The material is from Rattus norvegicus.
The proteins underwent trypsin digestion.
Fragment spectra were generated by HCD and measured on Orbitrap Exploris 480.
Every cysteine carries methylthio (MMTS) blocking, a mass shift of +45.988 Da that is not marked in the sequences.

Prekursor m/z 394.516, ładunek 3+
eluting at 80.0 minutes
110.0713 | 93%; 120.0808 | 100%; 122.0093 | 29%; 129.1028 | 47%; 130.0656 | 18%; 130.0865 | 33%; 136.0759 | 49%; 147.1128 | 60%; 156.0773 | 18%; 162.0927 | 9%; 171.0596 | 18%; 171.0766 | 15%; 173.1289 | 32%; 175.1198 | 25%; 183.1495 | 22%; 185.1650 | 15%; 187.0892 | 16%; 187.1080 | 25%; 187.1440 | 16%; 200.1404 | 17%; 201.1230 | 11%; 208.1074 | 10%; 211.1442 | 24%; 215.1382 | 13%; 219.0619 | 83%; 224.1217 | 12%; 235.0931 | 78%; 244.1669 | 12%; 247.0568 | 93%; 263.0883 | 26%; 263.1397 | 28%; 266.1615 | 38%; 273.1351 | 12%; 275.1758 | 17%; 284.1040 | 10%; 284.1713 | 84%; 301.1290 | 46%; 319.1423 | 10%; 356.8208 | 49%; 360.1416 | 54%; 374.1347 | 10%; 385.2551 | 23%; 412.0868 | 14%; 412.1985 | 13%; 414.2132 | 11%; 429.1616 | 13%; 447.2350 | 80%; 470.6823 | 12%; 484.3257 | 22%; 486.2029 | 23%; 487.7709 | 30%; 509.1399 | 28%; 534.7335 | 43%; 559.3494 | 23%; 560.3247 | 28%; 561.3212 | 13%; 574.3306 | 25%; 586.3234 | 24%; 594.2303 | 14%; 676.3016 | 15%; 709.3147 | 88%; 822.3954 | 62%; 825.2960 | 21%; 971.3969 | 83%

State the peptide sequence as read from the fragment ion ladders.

Precursor (3+) at m/z 394.516: neutral mass 1180.526 Da.

y series, read from the C-terminus, beginning at water plus a proton (19.018):
y1 147.1128: +128.0950 = K
y2 284.1713: +137.0585 = H
y3 447.2350: +163.0637 = Y
y4 560.3247: +113.0897 = L/I
y5 709.3147: +148.9900 = C(+45.99)
y6 822.3954: +113.0807 = L/I
y7 971.3969: +149.0015 = C(+45.99)
From the end of the y ladder to the whole peptide (MH+): 210.14 = tentatively L/I + P, order unknown

For the b series, read from the N-terminus and start from a proton (1.007):
b2 211.1442: +210.1369 = tentatively L/I + P, order unknown
b3 360.1416: +148.9974 = C(+45.99)

Putting the steps together: <gap 210.1369>CLCLYHK. This is not a full sequence. Any L could be I.

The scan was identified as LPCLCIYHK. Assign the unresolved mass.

210.1369 Da is LP, whose residues add up to 210.137.
Whole peptide: calculated 1180.527 Da, measured 1180.526.

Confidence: 0.99
Labelled peaks: 110.0713 immonium H; 129.1028 y1-H2O; 130.0865 y1-NH3; 136.0759 immonium Y; 147.1128 y1; 183.1495 a2; 211.1442 b2; 219.0619 int PC-CO; 224.1217 y3++; 235.0931 int CL-CO; 247.0568 int PC; 263.0883 int CL; 266.1615 y2-H2O; 273.1351 int YH-CO; 284.1713 y2; 301.1290 int YH; 356.8208 y8+++; 360.1416 b3; 412.0868 int CLC; 414.2132 int IYH; 447.2350 y3; 486.2029 y7++; 509.1399 int PCLC; 534.7335 y8++; 560.3247 y4; 709.3147 y5; 822.3954 y6; 971.3969 y7